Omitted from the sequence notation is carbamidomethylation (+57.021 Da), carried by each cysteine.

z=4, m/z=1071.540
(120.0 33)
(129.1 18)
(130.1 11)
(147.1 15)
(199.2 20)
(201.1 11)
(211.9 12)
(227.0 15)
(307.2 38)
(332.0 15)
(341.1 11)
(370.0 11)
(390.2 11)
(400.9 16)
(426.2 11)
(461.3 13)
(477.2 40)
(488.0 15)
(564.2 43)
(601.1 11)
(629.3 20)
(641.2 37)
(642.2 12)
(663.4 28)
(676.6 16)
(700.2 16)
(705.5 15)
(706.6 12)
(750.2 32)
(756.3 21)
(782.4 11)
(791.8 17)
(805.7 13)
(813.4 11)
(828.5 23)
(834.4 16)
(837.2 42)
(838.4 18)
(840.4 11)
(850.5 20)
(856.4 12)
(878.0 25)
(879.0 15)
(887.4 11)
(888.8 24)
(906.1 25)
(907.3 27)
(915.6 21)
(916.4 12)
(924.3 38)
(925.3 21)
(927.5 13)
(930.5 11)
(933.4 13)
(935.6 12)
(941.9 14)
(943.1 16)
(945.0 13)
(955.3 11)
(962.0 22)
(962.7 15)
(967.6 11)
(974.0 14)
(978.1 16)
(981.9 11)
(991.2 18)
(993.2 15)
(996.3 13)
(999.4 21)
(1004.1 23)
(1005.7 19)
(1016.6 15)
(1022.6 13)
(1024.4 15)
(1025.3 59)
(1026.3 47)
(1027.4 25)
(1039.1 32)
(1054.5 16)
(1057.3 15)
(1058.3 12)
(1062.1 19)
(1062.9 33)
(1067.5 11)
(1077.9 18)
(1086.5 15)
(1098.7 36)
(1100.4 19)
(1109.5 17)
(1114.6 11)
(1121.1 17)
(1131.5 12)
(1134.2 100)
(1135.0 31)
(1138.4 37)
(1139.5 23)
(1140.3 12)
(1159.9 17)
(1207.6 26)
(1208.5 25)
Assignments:
y1: 147.1
y2: 307.2
y4: 477.2
y5: 564.2
y6: 750.2
y7: 837.2
y8: 924.3
y9: 1025.3
y10: 1138.4
b6: 641.2
b8 2+: 426.2
b12 2+: 663.4
b16 2+: 878.0
b20 2+: 1062.9
b22 2+: 1134.2
y8-NH3: 907.3
b3 or b7 2+: 370.0
b8-NH3 or b24 3+: 834.4
b21 2+ or b10: 1098.7
b23 2+ or y23-H2O 2+: 1207.6
F immonium: 120.0
b6 isotope: 642.2
y7 isotope: 838.4
y8 isotope: 925.3
y9 isotope: 1026.3
y10 isotope: 1139.5
Best hit: KLQSLAPLCSQVGDTRPVSSAAFSEDSSLLLTSSWSGLCK, 99%
Theoretical neutral mass: 4282.1250 Da
From protein: SD09427p (U4-U6-60K, Q9VVI0)
Protein's organism: Drosophila melanogaster
Stretches of unproven order: K1-A6, P7-L8, C9-V12, G13-R16, P17-S20, F23-L30, G37-L38

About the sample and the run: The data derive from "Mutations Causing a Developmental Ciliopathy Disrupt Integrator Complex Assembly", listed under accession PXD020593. Species in the dataset: Drosophila melanogaster and Homo sapiens. Digestion protease: trypsin. Spectra were acquired on Orbitrap Fusion. Expect fragment mass errors of up to 0.5 m/z.